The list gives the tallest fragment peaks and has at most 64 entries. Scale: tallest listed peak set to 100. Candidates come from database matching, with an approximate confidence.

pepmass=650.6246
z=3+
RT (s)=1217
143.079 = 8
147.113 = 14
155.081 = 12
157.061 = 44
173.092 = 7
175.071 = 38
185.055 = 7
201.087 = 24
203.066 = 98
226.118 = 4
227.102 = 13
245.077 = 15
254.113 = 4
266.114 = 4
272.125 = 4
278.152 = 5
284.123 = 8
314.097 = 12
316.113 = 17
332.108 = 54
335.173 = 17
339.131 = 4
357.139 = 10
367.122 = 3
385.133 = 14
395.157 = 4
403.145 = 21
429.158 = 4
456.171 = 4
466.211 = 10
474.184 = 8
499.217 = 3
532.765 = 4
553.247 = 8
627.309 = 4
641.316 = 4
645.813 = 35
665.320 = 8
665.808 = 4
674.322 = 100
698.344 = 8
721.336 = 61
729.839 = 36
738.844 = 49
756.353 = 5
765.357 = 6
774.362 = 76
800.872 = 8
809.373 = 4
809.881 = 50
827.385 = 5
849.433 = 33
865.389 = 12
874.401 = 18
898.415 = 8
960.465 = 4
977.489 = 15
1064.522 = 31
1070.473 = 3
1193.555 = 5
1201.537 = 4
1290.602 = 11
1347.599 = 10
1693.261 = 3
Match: SDEAAEGPESQKAPSMGMK 99%
PTMs: none; Molecular formula: C78H128N22O32S2; Calculated monoisotopic mass: 1948.8506 Da; Matched intensity: 86%; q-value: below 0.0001; From protein: Proline--tRNA ligase (SMACR_01158, A0A8S8ZFQ8); Precursor neutral mass: 1948.852 Da; Residues whose order the peaks leave open: S1-D2, A13-P14
Matched peaks:
m/z 147.11: y1
m/z 278.15: y2
m/z 335.17: y3
m/z 466.21: y4
m/z 553.25: y5
m/z 721.34: y7
m/z 849.43: y8
m/z 977.49: y9
m/z 1064.52: y10
m/z 532.77: y10²⁺
m/z 1193.56: y11
m/z 645.81: y12²⁺
m/z 674.32: y13²⁺
m/z 738.84: y14²⁺
m/z 774.36: y15²⁺
m/z 809.88: y16²⁺
m/z 874.40: y17²⁺
m/z 203.07: b2
m/z 332.11: b3
m/z 403.15: b4
m/z 474.18: b5
m/z 960.47: y9-NH3
m/z 665.32: y13-H2O²⁺
m/z 665.81: y13-NH3²⁺
m/z 729.84: y14-H2O²⁺
m/z 765.36: y15-H2O²⁺
m/z 800.87: y16-H2O²⁺
m/z 865.39: y17-H2O²⁺
m/z 185.06: b2-H2O
m/z 314.10: b3-H2O
m/z 385.13: b4-H2O
m/z 456.17: b5-H2O
m/z 175.07: a2
m/z 155.08: int. GP
m/z 173.09: int. EA-CO
m/z 201.09: int. EA
m/z 227.10: int. PE
m/z 245.08: int. DE
m/z 254.11: int. EAA-H2O
m/z 266.11: int. EGP-H2O
m/z 272.13: int. EAA
m/z 284.12: int. EGP
m/z 316.11: int. DEA

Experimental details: Species sampled: Sordaria macrospora. Conditions of this sample: strain: R19027 (wild type); genotype: wild type; genome: PRJNA391581; material: mycelium; time: 7 days; medium: BMM liquid medium; method: trypsin digestion, pH 8. The peptides come from proteins digested with trypsin.